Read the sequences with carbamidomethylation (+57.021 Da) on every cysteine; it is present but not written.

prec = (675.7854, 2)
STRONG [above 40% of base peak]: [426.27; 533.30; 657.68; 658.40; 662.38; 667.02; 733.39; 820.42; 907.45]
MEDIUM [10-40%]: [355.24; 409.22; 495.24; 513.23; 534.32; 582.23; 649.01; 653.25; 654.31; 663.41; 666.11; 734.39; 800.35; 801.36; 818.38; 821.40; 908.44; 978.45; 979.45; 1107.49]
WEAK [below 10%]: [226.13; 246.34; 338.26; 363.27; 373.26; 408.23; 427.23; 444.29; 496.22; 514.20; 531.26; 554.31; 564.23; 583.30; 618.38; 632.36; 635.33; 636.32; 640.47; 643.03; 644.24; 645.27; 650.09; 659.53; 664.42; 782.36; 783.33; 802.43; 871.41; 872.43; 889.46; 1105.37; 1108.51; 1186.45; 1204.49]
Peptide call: ENEASSAEN[+0.9840]GDVK (highly likely, 90%)
Modifications: deamidation on N9 | Calculated mass: 1349.5583 Da | Precursor error: -1.5 ppm | Bond coverage: 9 of 12 | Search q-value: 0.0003 | Order not shown by the fragments: E1-N2, N9-D11
Explained peaks: 226.13 (b2-H2O), 246.34 (y2), 355.24 (b3-H2O), 373.26 (b3), 426.27 (b4-H2O), 444.29 (b4), 513.23 (b5-H2O), 531.26 (b5), 533.30 (y5), 534.32 (y5 M+1), 554.31 (y11^2), 618.38 (b6), 644.24 (y6-H2O), 662.38 (y6), 663.41 (y6 M+1), 667.02 (prec-H2O^2), 733.39 (y7), 734.39 (y7 M+1), 800.35 (b8-H2O), 818.38 (b8), 820.42 (y8), 821.40 (y8 M+1), 889.46 (y9-H2O), 907.45 (y9), 908.44 (y9 M+1), 978.45 (y10), 979.45 (y10 M+1), 1105.37 (b11), 1107.49 (y11), 1108.51 (y11 M+1), 1186.45 (b12-H2O), 1204.49 (b12)

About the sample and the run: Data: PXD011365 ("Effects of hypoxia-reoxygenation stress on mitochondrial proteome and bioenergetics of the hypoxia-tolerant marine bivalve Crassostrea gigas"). Species sampled: Magallana gigas. Sample conditions: material: gill mitochondria; extract: phosphoprotein-enriched mitochondrial proteins. enzyme=trypsin. Low-resolution MS/MS; allow 0.5 m/z on fragment masses.